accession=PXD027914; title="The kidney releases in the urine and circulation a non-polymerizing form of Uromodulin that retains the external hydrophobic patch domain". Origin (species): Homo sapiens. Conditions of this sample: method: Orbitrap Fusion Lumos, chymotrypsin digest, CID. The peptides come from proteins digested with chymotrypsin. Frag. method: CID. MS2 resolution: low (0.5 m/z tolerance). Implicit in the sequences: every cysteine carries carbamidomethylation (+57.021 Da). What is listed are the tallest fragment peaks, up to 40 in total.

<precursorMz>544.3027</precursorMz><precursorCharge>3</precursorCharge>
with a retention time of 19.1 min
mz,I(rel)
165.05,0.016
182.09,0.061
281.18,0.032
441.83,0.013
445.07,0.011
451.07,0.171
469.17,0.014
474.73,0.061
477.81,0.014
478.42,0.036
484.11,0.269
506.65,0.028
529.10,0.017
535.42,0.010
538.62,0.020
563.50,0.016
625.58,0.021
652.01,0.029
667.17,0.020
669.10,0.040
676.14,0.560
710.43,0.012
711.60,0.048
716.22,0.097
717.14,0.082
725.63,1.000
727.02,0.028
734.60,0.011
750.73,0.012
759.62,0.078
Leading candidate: ISKTKGQPREPQVY
Reliability: 99%
Chemical formula: C72H119N21O22 | Calculated mass: 1629.8839 Da | Matched intensity: 82% | Backbone bonds with an ion: 5 of 13 | Observed mass: 1629.886 Da | Residues whose order the peaks leave open: T4-Q12
Peaks accounted for: y1+ at 182.09, y2+ at 281.18, b12+++ at 451.07, b13+++ at 484.11, p-H2O+++ at 538.62, y11++ at 652.01, b12++ at 676.14, y12++ at 716.22, b13++ at 725.63, y13++ at 759.62